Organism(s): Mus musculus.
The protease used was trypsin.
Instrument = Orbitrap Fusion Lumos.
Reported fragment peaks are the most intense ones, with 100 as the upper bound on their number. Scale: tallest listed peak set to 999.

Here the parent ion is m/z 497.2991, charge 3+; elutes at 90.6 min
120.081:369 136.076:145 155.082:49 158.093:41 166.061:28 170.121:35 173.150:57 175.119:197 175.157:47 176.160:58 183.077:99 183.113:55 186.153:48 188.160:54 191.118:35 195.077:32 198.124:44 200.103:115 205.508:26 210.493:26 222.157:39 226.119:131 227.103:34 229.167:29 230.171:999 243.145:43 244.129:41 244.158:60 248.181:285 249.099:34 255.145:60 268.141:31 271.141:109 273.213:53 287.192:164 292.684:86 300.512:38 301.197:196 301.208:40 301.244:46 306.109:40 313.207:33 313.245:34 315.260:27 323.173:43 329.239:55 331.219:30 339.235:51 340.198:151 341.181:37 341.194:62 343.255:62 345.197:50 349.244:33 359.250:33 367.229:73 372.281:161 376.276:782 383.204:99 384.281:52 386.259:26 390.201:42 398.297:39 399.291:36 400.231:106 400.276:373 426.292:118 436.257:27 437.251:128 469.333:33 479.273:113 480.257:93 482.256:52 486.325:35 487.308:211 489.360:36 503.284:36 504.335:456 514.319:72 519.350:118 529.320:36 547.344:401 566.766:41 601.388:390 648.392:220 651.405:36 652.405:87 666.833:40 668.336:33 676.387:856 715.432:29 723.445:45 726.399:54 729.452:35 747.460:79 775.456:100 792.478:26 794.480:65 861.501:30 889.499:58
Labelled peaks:
ion	m/z
y1+ +K(tmt)	376.276
y2+ +Q	504.335
y3+ +P	601.388
y3++	301.197
y4+ +N	715.432
b1+ +(tmt)-G	287.192
b2+ +L	400.276
b3+ +F	547.344
b4+ +E	676.387
b5+ +V	775.456
b6+ +N	889.499
y1-NH3+	359.250
y2-H2O+	486.325
y2-NH3+	487.308
y2-NH3++	244.158
y3-NH3++	292.684
a2+	372.281
a3+	519.350
a4+	648.392
a5+	747.460
a6+	861.501
int. PQ-CO	198.124
int. PQ	226.119
int. LFE	390.201
immonium F	120.081
intact tag	230.171
Shortlist:
  (tmt)-GLFEVNPQK(tmt) (near certain, 99%)
Modifications: a TMT 6/10/11-plex tag on the N-terminus and a TMT 6/10/11-plex tag on K9; Chemical formula: C63[13C]8H114N14[15N]2O18; Theoretical neutral mass: 1488.8706 Da; Matched intensity: 59%; Cleavages seen: 8 of 8; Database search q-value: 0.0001; Source protein: Adipocyte plasma membrane-associated protein (Apmap, Q9D7N9); Residues: 170-178; Observed mass: 1488.875 Da